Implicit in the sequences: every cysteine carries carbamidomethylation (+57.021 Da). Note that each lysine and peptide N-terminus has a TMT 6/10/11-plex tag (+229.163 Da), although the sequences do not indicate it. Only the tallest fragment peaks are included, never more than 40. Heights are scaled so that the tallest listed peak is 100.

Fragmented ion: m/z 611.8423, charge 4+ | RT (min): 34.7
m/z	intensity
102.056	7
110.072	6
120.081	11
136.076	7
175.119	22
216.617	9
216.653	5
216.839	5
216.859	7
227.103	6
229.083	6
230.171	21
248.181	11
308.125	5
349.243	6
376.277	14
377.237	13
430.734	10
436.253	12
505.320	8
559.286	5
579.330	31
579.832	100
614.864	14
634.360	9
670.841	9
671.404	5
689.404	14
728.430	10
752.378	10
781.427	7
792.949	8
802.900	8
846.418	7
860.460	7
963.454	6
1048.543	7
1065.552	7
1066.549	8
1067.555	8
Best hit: KNQWVNLNEPEEEK (prob. 99%)
Matched intensity: 24% | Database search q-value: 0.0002
Peak annotations:
102.056	7	E immonium
110.072	6	unassigned
120.081	11	unassigned
136.076	7	unassigned
175.119	22	unassigned
216.617	9	unassigned
216.653	5	unassigned
216.839	5	unassigned
216.859	7	unassigned
227.103	6	unassigned
229.083	6	unassigned
230.171	21	whole tag
248.181	11	unassigned
308.125	5	unassigned
349.243	6	unassigned
376.277	14	y1
377.237	13	unassigned
430.734	10	y5 2+
436.253	12	unassigned
505.320	8	y2
559.286	5	unassigned
579.330	31	unassigned
579.832	100	unassigned
614.864	14	b6 2+
634.360	9	y3
670.841	9	unassigned
671.404	5	b7 2+
689.404	14	unassigned
728.430	10	b8 2+
752.378	10	unassigned
781.427	7	unassigned
792.949	8	b9 2+
802.900	8	unassigned
846.418	7	unassigned
860.460	7	y5
963.454	6	unassigned
1048.543	7	unassigned
1065.552	7	unassigned
1066.549	8	unassigned
1067.555	8	unassigned

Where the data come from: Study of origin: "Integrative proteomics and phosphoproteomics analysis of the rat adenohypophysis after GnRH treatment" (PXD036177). Taxon: Rattus norvegicus. Proteolysis: trypsin. Instrument used: Q Exactive HF. Fragmentation used: HCD.